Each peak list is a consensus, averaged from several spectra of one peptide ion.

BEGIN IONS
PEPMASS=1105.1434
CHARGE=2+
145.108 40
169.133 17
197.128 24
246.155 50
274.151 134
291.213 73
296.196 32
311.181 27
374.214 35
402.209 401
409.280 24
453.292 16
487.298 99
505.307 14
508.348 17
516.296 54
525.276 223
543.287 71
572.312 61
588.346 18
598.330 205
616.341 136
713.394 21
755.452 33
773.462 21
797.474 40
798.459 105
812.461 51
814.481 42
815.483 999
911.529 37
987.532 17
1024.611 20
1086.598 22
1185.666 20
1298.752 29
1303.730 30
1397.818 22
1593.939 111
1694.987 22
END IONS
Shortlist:
* [iTRAQ4plex]-EQITPVVLVVGDPGRVDK[iTRAQ4plex]: 99%
Modified residues: an iTRAQ 4-plex tag on the N-terminus and an iTRAQ 4-plex tag on K18; Elemental formula: C93[13C]6H169N25[15N]2O29; Explained intensity: 90%; Bonds covered: 13 of 17; From protein: Purine nucleoside phosphorylase (PNP, Q8I3X4); Stretches of unproven order: G11-D12, P13-R15, V16-D17
Matched peaks: 145.11 [intact tag]; 169.13 [internal PV-CO]; 197.13 [internal PV]; 246.16 [a1]; 274.15 [b1]; 291.21 [y1]; 296.20 [internal PVV]; 311.18 [internal PGR]; 374.21 [a2]; 402.21 [b2]; 409.28 [internal PVVL]; 487.30 [a3]; 505.31 [y3]; 508.35 [internal PVVLV]; 525.28 [internal PGRVD]; 588.35 [a4]; 598.33 [b4-H2O]; 616.34 [b4]; 713.39 [b5]; 797.47 [y14++]; 798.46 [y6-NH3]; 812.46 [b6]; 815.48 [y6]; 911.53 [b7]; 987.53 [y8]; 1024.61 [b8]; 1086.60 [y9]; 1185.67 [y10]; 1298.75 [y11]; 1397.82 [y12]; 1593.94 [y14]; 1694.99 [y15]

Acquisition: The specimen is from Plasmodium falciparum. Ions fragmented via HCD.